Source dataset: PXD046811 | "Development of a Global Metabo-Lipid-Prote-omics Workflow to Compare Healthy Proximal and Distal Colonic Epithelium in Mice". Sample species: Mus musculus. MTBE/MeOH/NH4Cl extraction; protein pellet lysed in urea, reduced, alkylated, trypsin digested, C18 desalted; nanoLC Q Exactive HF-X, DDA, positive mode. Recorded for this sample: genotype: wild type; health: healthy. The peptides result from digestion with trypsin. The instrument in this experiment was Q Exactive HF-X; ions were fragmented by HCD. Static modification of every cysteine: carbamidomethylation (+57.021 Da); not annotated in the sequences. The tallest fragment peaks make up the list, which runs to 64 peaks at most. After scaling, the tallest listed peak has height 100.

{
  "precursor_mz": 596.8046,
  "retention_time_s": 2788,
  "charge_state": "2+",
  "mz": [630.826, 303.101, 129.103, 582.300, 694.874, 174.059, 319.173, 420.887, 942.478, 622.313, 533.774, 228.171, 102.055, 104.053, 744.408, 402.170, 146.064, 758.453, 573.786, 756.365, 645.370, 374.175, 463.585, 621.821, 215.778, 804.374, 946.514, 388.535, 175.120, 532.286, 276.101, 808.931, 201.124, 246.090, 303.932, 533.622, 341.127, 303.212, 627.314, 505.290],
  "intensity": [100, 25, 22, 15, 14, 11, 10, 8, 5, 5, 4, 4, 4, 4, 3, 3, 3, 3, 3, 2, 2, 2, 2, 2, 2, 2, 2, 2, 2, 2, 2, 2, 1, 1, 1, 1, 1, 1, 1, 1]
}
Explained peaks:
- 175.12: y1
- 319.17: y3
- 532.29: y5
- 645.37: y6
- 758.45: y7
- 102.06: E immonium
- 104.05: M immonium
First choice: MSSELINVSGR (0.90); or MNGMLLNDRK via the M+1 peak (0.05)
Chemical formula: C48H85N15O18S; Calculated mass: 1191.5918 Da; Precursor mass error: +2.4 ppm; Explained intensity: 9%; Bond coverage: 5 of 10; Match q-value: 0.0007; Protein match: Oxygen-regulated protein 1 (Rp1, P56716); Protein positions: 1473-1483